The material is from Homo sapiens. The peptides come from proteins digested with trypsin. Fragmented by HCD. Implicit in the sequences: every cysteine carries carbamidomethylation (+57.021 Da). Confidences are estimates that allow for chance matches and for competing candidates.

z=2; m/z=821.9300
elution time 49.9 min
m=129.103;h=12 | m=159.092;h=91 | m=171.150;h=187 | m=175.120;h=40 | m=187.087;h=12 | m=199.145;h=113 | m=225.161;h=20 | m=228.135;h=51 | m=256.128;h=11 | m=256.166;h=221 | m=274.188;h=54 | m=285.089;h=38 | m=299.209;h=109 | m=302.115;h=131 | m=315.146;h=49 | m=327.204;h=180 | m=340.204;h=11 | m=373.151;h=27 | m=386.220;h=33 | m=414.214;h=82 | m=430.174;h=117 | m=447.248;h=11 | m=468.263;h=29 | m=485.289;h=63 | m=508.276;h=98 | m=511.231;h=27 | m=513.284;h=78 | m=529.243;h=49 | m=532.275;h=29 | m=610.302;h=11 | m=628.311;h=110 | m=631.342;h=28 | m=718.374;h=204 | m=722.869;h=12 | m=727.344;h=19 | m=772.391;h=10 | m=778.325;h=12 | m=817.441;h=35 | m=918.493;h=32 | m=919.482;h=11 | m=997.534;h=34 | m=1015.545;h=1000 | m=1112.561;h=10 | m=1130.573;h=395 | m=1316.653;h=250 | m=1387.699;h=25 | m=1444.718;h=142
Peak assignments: 175.120 = y1 +R; 274.188 = y2 +V; 532.275 = y4 +EE; 631.342 = y5 +V; 718.374 = y6 +S; 817.441 = y7 +V; 918.493 = y8 +T; 1015.545 = y9 +P; 508.276 = y9 2+; 1130.573 = y10 +D; 1316.653 = y11 +W; 1387.699 = y12 +A; 1444.718 = y13 +G; 772.391 = y14 2+ +V; 199.145 = b2 +VV; 256.166 = b3 +G; 327.204 = b4 +A; 513.284 = b5 +W; 628.311 = b6 +D; 997.534 = y9-H2O; 1112.561 = y10-H2O; 610.302 = b6-H2O; 171.150 = a2; 299.209 = a4; 485.289 = a5; 228.135 = int. VGA; 302.115 = int. WD; 315.146 = int. GAW; 373.151 = int. AWD; 414.214 = int. VGAW; 430.174 = int. GAWD; 159.092 = immonium W
Possible peptides:
1. VVGAWDPTVSVEEVR (0.99)
PTMs: none; Formula: C73H115N19O24; Precursor error: +5.6 ppm; Explained intensity: 93%; Protein match: Glutathione peroxidase 7 (GPX7, Q96SL4); Species: Homo sapiens; Residues the ladder does not order: none